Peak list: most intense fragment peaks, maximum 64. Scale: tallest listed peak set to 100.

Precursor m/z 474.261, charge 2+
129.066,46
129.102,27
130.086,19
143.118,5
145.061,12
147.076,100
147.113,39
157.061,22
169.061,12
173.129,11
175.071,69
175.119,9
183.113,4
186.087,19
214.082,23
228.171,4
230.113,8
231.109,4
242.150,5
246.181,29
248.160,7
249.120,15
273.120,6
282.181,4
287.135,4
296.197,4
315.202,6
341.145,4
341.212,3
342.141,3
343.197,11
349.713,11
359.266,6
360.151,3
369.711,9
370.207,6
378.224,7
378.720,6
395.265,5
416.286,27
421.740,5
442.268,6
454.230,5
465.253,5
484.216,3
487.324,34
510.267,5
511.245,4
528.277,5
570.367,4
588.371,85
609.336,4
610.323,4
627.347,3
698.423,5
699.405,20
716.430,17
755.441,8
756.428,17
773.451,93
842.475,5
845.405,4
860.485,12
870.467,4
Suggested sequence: SSGQTAGLVK
Match confidence: firm, 99%
Modifications: none
Monoisotopic mass: 946.5084 Da
Share of listed intensity explained: 84%
Neutral mass: 946.507 Da
Fragment assignments:
- 129.066: int(AG)
- 129.102: y1-H2O
- 130.086: y1-NH3
- 145.061: int(SG)
- 147.076: a2
- 147.113: y1
- 157.061: b2-H2O
- 175.071: b2
- 186.087: int(GQ)
- 214.082: b3-H2O
- 228.171: y2-H2O
- 230.113: int(QT)
- 242.150: int(AGL)
- 246.181: y2
- 273.120: int(SGQ)
- 287.135: int(GQT)
- 342.141: b4-H2O
- 343.197: int(TAGL)
- 349.713: y7-H2O²⁺
- 359.266: y3
- 360.151: b4
- 378.224: y8-H2O²⁺
- 378.720: y8-NH3²⁺
- 416.286: y4
- 421.740: y9-H2O²⁺
- 465.253: prec-H2O²⁺
- 487.324: y5
- 570.367: y6-H2O
- 588.371: y6
- 698.423: y7-H2O
- 699.405: y7-NH3
- 716.430: y7
- 755.441: y8-H2O
- 756.428: y8-NH3
- 773.451: y8
- 842.475: y9-H2O
- 860.485: y9

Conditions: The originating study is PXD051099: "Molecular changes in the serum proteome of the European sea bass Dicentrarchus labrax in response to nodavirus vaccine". In terms of species, the sample is from Dicentrarchus labrax. Experimental condition: material: blood serum. Cleavage enzyme: trypsin. Run on Orbitrap Exploris 480.